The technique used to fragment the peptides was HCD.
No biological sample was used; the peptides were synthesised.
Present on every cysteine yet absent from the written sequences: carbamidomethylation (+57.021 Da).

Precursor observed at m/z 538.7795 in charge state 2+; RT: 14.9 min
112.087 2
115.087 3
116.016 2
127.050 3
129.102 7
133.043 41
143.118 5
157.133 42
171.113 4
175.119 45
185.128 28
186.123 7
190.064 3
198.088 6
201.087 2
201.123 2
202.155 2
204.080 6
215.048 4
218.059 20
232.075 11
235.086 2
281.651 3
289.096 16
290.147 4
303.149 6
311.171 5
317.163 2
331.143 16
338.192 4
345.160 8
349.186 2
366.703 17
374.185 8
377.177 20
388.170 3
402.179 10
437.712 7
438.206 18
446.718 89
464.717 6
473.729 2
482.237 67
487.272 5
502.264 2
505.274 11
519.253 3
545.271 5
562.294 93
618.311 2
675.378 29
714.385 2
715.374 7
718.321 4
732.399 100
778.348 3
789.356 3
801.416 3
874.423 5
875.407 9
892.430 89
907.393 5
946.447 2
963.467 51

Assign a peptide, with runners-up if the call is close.
IACGLGKSDR (high, 99%)

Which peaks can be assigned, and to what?
y7 732.399 | y5 562.294 | y8 892.430 | y8++ 446.718 | y9++ 482.237 | y9 963.467 | y1 175.119 | a2 157.133 | immonium C(cam) 133.043 | y6 675.378 | b2 185.128 | y3 377.177 | internal-CG 218.059 | y8-NH3++ 438.206 | y7++ 366.703 | internal-ACG 289.096 | internal-CGL 331.143 | internal-AC 232.075 | y4 505.274 | b4 402.179 | y8-NH3 875.407 | a4 374.185 | b3 345.160 | y8-H2O++ 437.712 | internal-GK 186.123 | y7-NH3 715.374 | internal-AC-CO 204.080 | internal-GL-CO 143.118 | y8-H2O 874.423 | y5-NH3 545.271 | y2 290.147 | y6++ 338.192 | internal-GL 171.113 | internal-CG-CO 190.064 | y5++ 281.651 | y9-NH3 946.447 | immonium R-NH3 112.087 | y7-H2O 714.385 | y9-NH3++ 473.729 | a3 317.163

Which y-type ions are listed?
y1, y2, y3, y4, y5, y6, y7, y8 and y9.

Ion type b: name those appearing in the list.
b2, b3 and b4.

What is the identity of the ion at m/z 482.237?
What appears at m/z 482.237 is y9++, namely the last 9 residues (ACGLGKSDR), charge 2+.